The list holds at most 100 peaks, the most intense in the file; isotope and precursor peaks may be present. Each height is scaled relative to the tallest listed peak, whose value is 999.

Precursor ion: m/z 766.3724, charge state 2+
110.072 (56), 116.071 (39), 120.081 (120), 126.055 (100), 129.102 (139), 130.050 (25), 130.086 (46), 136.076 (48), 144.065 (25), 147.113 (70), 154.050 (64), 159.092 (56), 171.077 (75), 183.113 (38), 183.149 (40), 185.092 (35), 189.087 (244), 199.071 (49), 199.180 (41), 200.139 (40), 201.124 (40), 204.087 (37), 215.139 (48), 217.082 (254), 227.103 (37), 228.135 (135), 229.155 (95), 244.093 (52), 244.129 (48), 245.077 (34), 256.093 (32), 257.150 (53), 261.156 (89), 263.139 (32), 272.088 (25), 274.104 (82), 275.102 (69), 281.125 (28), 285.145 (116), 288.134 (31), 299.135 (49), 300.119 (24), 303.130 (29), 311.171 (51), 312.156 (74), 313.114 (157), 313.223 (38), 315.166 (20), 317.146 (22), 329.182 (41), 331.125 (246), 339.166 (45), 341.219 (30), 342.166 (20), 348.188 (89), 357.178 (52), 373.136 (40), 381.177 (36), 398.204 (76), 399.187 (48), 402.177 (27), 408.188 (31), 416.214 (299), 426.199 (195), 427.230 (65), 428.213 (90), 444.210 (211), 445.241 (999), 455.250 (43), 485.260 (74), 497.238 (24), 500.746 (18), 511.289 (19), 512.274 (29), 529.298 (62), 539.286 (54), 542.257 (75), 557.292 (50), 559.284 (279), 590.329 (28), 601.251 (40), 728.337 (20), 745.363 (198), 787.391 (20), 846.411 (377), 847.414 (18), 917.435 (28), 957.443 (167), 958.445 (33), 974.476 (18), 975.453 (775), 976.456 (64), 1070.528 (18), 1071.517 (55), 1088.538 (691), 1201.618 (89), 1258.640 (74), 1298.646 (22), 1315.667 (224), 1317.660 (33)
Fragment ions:
- 129.102: y1-H2O
- 130.086: y1-NH3
- 147.113: y1
- 159.092: immonium W
- 185.092: internal PS
- 189.087: a2
- 199.071: b2-H2O
- 217.082: b2
- 228.135: internal GGL
- 244.093: internal EGG
- 244.129: y2-NH3
- 256.093: b3-H2O
- 261.156: y2
- 274.104: b3
- 281.125: internal NPS-H2O
- 288.134: internal TW
- 299.135: internal NPS
- 303.130: a4
- 313.114: b4-H2O
- 331.125: b4
- 341.219: internal GGLI
- 348.188: y3
- 357.178: internal EGGL
- 402.177: internal TWN
- 416.214: a5
- 426.199: b5-H2O
- 427.230: y4-H2O
- 428.213: y4-NH3
- 444.210: b5
- 445.241: y4
- 529.298: a6
- 539.286: b6-H2O
- 542.257: y5-NH3
- 557.292: b6
- 559.284: y5
- 728.337: y6-NH3
- 745.363: y6
- 787.391: b8
- 846.411: y7
- 847.414: y7 M+1
- 957.443: y8-H2O
- 958.445: y8-H2O M+1
- 975.453: y8
- 976.456: y8 M+1
- 1070.528: y9-H2O
- 1071.517: y9-NH3
- 1088.538: y9
- 1201.618: y10
- 1258.640: y11
- 1298.646: y12-NH3
- 1315.667: y12
Proposed peptide: SEGGLIETWNPSNK
Match probability: 99%
PTMs: none; Chemical formula: C66H102N18O24; Calculated monoisotopic mass: 1530.7314 Da; Mass error: -0.8 ppm; Share of listed intensity explained: 77%; Backbone bonds with an ion: 12 of 13; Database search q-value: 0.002; Neutral mass: 1530.730 Da; Stretches of unproven order: S1-E2

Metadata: Protease: trypsin. The measurements were made on Q Exactive.